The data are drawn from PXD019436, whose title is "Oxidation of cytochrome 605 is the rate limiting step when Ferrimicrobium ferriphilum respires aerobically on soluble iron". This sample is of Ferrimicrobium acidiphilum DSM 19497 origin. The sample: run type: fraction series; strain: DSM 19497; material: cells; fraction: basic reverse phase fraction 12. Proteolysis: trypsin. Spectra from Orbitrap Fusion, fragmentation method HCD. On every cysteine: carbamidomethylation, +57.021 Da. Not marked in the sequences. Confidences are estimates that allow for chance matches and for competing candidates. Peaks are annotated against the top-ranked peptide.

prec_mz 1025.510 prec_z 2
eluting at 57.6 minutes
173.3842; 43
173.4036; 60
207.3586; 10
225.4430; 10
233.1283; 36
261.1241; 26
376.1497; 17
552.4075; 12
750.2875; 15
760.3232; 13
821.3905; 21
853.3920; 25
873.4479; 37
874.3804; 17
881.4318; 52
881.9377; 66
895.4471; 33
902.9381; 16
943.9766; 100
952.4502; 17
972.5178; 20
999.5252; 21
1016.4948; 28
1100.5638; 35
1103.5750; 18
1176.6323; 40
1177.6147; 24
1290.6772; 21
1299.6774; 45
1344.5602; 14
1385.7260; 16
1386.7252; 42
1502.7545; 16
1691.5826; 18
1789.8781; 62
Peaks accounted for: a2 233.1283 | b2 261.1241 | b6 760.3232 | b14^2 853.3920 | b7 874.3804 | y15^2 895.4471 | b15^2 902.9381 | y16^2 943.9766 | b16^2 952.4502 | prec-H2O^2 1016.4948 | y10 1176.6323 | y11 1290.6772 | y12-NH3 1386.7252 | y15 1789.8781
Shortlist:
1) YPPECLNPSYHYLAVVK 0.90
PTMs: only the fixed ones | Theoretical neutral mass: 2049.0030 Da | Intensity explained: 46% | Bonds covered: 7 of 16 | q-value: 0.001 | Source protein: Peptidyl-prolyl cis-trans isomerase (cypB, A0A0D8FTG1) | Protein positions: 96-112